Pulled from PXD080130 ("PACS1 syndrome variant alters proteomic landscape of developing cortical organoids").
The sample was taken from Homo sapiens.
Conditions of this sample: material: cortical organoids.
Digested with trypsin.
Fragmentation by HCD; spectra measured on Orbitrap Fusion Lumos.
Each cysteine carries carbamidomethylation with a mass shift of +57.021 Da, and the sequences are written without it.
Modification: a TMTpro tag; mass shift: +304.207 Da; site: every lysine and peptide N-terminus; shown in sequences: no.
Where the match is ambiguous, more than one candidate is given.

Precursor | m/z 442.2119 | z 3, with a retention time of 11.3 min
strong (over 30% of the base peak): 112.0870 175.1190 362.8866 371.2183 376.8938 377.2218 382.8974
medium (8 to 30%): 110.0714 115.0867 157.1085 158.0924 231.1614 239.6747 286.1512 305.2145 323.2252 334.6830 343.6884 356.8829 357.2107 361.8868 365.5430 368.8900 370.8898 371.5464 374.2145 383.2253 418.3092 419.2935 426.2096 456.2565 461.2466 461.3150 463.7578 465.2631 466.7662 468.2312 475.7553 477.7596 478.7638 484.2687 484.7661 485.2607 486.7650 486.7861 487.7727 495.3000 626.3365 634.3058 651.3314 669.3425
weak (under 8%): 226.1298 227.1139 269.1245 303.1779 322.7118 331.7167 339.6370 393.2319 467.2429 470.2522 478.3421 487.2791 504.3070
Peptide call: RS(ph)RS(ph)AQR
P(correct): 90%
Mods: phosphorylation on S2 and phosphorylation on S4; Mass error: +0.3 ppm; Intensity explained: 19%; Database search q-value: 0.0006; Source protein: Serine/arginine repetitive matrix protein 2 (SRRM2, Q9UQ35); Residues: 515-521; Species: Homo sapiens; Neutral mass: 1323.614 Da; Stretches of unproven order: S2-S4
Fragment assignments: R-NH3 immonium at 112.0870; y1-H2O at 157.1085; y1-NH3 at 158.0924; y1 at 175.1190; b1^2 at 231.1614; y2-NH3 at 286.1512; y2 at 303.1779; whole tag at 305.2145; y3 at 374.2145; b1 at 461.3150